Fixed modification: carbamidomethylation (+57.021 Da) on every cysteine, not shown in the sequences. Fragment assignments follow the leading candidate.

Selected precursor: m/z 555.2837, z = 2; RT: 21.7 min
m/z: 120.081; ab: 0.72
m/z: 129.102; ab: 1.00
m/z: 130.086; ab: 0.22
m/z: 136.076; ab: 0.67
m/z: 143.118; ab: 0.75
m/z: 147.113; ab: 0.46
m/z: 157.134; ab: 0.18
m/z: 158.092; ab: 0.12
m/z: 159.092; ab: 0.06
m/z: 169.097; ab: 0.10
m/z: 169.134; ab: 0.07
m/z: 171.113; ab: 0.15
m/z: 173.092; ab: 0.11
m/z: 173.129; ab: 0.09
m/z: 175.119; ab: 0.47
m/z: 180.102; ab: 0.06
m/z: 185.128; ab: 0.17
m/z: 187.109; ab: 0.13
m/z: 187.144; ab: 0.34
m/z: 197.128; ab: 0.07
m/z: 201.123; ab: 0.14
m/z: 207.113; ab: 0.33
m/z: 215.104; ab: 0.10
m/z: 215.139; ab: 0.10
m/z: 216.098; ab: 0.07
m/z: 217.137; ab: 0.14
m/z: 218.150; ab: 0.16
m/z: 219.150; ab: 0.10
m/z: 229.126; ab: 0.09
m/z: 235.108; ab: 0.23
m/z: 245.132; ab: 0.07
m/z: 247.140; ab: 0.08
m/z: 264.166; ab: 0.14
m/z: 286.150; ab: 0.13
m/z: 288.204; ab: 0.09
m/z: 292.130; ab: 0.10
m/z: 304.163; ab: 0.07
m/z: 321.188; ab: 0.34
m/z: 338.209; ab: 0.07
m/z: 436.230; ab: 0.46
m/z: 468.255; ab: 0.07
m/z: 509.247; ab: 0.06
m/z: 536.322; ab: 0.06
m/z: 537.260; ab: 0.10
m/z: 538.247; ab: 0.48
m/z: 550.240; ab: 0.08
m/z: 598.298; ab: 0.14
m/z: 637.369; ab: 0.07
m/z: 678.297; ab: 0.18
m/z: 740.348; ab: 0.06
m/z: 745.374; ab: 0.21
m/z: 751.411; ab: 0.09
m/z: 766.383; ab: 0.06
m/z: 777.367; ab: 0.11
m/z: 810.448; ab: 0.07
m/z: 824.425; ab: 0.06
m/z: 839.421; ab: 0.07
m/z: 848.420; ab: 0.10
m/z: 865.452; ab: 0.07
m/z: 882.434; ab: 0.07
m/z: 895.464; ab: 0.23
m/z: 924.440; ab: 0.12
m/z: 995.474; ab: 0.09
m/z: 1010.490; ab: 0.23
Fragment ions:
120.081 → immonium F
158.092 → y1-NH3
175.119 → y1
187.109 → a2
215.104 → b2
288.204 → y2
536.322 → y4
637.369 → y5
751.411 → y6
895.464 → y8
1010.490 → y9
Assignment: VDGSNTTFLR (0.99)
Modified residues: none
Share of listed intensity explained: 20%
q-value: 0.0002
Order not fixed by the main ion series: G3-S4, T7-F8

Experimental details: The proteins had been digested by trypsin. These are HCD spectra acquired on Q Exactive HF.